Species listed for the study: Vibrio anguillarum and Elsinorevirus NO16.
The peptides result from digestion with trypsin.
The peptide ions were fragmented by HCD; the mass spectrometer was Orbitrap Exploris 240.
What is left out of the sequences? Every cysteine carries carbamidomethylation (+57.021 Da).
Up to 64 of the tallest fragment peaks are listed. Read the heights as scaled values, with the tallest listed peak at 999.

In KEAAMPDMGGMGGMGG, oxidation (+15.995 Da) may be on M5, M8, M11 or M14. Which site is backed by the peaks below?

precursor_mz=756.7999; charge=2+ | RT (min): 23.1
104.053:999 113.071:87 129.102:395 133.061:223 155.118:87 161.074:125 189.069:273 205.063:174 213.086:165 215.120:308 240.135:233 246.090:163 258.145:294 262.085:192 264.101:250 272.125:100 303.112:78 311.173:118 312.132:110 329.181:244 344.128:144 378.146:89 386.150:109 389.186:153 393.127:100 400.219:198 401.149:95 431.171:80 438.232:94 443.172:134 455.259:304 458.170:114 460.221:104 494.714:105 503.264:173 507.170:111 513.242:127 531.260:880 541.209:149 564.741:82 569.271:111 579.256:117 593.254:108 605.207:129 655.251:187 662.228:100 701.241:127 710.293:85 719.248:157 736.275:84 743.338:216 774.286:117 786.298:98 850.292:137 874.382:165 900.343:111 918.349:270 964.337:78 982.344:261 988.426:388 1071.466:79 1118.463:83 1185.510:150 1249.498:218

Localized to M11: KEAAMPDMGGM[Oxidation]GGMGG. b10^2 at 494.714, b8 at 874.382 and b10 at 988.426 can be matched with the modification on M11, but not with it on M8. M11, not M14, is consistent with y3 at 264.101, y5 at 378.146 and b13 at 1249.498. b5 at 531.260, y11 at 982.344 and b10 at 988.426 will fit M11 but will not fit M5.

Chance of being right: 99%
Peak identities: Imm-M (104.053), y2 (133.061), int. MG-28 (161.074), int. MG (189.069), int. GM[Oxidation] (205.063), int. PD (213.086), b2-18 (240.135), y3-18 (246.090), b2 (258.145), int. GGM[Oxidation] (262.085), y3 (264.101), int. EAA (272.125), y4-18 (303.112), b3-18 (311.173), b3 (329.181), int. MPD (344.128), y5 (378.146), int. MGGM[Oxidation] (393.127), b4 (400.219), int. PDMG (401.149), int. PDMGG (458.170), b10^2 (494.714), a5 (503.264), b5 (531.260), int. PDMGGM[Oxidation] (605.207), b7 (743.338), b8 (874.382), y11-64 (918.349), y11-18 (964.337), y11 (982.344), b10 (988.426), b11-64 (1071.466), b13-64 (1185.510), b13 (1249.498)